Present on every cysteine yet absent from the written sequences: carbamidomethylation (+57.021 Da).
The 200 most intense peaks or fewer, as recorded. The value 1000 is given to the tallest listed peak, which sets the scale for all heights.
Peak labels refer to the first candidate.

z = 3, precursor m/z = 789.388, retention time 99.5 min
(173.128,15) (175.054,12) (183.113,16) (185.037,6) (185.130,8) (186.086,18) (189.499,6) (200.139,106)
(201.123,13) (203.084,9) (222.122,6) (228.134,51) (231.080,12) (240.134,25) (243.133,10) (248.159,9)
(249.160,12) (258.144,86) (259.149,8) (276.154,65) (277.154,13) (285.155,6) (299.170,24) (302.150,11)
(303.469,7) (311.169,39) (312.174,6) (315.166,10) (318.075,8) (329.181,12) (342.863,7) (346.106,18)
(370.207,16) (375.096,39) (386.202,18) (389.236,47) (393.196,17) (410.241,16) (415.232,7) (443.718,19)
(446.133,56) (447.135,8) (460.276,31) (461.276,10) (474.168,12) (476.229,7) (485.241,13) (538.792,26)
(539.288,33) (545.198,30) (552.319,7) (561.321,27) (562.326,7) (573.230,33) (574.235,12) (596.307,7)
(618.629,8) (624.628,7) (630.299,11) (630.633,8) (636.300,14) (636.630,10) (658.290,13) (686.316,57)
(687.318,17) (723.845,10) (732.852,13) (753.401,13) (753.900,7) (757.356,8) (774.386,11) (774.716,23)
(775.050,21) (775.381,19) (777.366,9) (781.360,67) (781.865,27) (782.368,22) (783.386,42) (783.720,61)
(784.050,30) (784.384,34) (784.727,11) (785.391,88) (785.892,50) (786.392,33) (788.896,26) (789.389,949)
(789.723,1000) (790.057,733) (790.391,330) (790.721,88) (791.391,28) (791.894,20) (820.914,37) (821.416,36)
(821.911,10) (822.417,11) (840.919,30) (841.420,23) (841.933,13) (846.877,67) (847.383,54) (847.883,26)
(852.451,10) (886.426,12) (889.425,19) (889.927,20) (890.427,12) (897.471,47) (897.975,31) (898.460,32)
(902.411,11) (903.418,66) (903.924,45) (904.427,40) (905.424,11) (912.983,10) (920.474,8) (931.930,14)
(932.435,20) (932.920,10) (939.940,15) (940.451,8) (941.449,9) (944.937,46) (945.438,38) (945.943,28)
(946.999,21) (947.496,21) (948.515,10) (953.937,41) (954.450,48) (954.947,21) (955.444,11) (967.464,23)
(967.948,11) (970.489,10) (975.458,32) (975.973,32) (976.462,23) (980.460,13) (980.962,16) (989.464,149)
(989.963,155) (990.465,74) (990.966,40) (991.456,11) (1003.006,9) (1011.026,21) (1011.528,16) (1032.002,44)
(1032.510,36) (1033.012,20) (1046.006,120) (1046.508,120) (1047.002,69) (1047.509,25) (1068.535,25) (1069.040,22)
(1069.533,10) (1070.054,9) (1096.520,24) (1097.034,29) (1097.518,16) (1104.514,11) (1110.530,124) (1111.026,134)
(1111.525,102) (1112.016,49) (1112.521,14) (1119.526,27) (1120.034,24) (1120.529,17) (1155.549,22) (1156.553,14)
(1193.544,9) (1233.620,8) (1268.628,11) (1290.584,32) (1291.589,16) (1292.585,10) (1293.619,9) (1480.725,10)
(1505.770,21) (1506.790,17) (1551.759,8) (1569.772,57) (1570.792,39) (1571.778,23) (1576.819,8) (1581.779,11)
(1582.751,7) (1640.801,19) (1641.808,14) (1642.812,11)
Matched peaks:
y2 +EK	276.154
y3 +L	389.236
y4 +A	460.276
y5 +T	561.321
y8 +DMI	920.474
y9^2 +R	538.792
y10^2 +D	596.307
y13 +TST	1480.725
y14 +T	1581.779
y15^2 +V	840.919
y16^2 +L	897.471
y17^2 +V	946.999
y19^2 +GA	1011.026
y20^2 +D	1068.535
b2 +M[Oxidation]T[Dehydrated]	231.080
b3 +D	346.106
b5 +GA	474.168
b6 +V	573.230
b7 +L	686.316
b8 +V	785.391
b9 +T	886.426
b13	1290.584
b14^2 +R	723.845
b15^2 +D	781.360
b16^2 +M	846.877
b17^2 +I	903.418
b18^2 +T	953.937
b19^2 +A	989.464
b20^2 +L	1046.006
b21^2 +E	1110.530
y2-H2O	258.144
b18-H2O^2	944.937
b19-H2O^2	980.460
a2	203.084
prec-H2O^3	783.386
prec^3	789.389
int VT-CO	173.128
int VT-H2O	183.113
int AL	185.130
int VT	201.123
int GAV	228.134
int LE	243.133
y2-H2O iso1	259.149
y2 iso1	277.154
y4 iso1	461.276
y5 iso1	562.326
b6 iso1	574.235
b7 iso1	687.318
b15^2 iso1	781.865
b15^2 iso2	782.368
prec-H2O^3 iso1	783.720
prec-H2O^3 iso2	784.050
prec-H2O^3 iso3	784.384
b8 iso1	786.392
prec^3 iso1	789.723
prec^3 iso2	790.057
prec^3 iso3	790.391
y15^2 iso1	841.420
b16^2 iso1	847.383
b16^2 iso2	847.883
y16^2 iso1	897.975
b17^2 iso1	903.924
b17^2 iso2	904.427
b18-H2O^2 iso1	945.438
b18-H2O^2 iso2	945.943
y17^2 iso1	947.496
b19-H2O^2 iso1	980.962
b19^2 iso1	989.963
b19^2 iso2	990.465
b19^2 iso3	990.966
y19^2 iso1	1011.528
b20^2 iso1	1046.508
b20^2 iso2	1047.002
b20^2 iso3	1047.509
y20^2 iso1	1069.040
y20^2 iso2	1069.533
b21^2 iso1	1111.026
b21^2 iso2	1111.525
b13 iso1	1291.589
b13 iso2	1292.585
Match: M[Oxidation]T[Dehydrated]DGAVLVTTSTDRDMITALEK (confidence 80%) / M[Oxidation]TD[Dehydrated]GAVLVTTSTDRDMITALEK (confidence 10%)
The site of the modification is ambiguous.
Source protein: Pyruvate kinase (BATR1942_12375, A0ABM5M011)
Position in protein: 504-525
Organism: Bacillus atrophaeus
Neutral mass: 2365.142 Da

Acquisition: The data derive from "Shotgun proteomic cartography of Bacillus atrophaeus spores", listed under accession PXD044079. The biological material was derived from Bacillus atrophaeus ATCC 9372. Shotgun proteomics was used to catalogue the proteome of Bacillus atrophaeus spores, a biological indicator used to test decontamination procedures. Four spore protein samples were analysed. The sample: strain: ATCC 9372; material: spores; extract: SDS-PAGE single band, trypsin digest. Proteins were cut into peptides with trypsin. Instrument = Q Exactive HF.